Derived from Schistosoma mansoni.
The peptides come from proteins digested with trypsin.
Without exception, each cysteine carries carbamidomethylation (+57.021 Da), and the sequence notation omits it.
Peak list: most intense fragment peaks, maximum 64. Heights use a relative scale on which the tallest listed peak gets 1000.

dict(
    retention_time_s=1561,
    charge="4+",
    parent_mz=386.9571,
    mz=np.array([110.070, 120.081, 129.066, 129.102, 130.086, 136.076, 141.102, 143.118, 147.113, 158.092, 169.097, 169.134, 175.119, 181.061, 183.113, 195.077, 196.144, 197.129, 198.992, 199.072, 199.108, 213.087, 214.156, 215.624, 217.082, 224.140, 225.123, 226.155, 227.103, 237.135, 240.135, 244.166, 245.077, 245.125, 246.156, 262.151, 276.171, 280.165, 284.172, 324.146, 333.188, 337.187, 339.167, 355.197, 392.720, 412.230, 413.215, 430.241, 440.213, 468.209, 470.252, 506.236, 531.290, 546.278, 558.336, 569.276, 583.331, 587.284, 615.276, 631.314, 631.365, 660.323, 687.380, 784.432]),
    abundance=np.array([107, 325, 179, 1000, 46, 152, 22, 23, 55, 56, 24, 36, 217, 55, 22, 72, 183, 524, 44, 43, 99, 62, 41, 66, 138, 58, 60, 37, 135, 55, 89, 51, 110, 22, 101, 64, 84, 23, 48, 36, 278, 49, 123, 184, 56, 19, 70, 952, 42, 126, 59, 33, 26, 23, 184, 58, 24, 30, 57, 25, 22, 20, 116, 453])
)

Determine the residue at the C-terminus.
Arginine, i.e. R.

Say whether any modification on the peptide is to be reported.
The answer is no.

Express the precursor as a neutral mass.
Neutral mass: 1543.799 Da; formula: (m/z − 1.00728) × 4.

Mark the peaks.
- 120.081: imm. F
- 141.102: int PA-CO
- 158.092: y1-NH3
- 169.097: int PA
- 175.119: y1
- 199.108: int PE-CO
- 214.156: a2
- 215.624: y4^2
- 217.082: int DE-CO
- 224.140: b2-H2O
- 225.123: b2-NH3
- 226.155: int KP
- 227.103: int PE
- 245.077: int DE
- 245.125: y2-NH3
- 262.151: y2
- 276.171: int FK
- 333.188: y3
- 337.187: int KPE-H2O
- 339.167: b3-H2O
- 355.197: int KPE
- 392.720: y7^2
- 412.230: y4-H2O
- 413.215: y4-NH3
- 430.241: y4
- 468.209: b4-H2O
- 558.336: y5
- 615.276: b5-H2O
- 687.380: y6
- 784.432: y7

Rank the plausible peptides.
QIDEFKPEKPASR - 99%

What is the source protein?
Putative dynactin subunit (A0A3Q0KGS9), residues 179 to 191.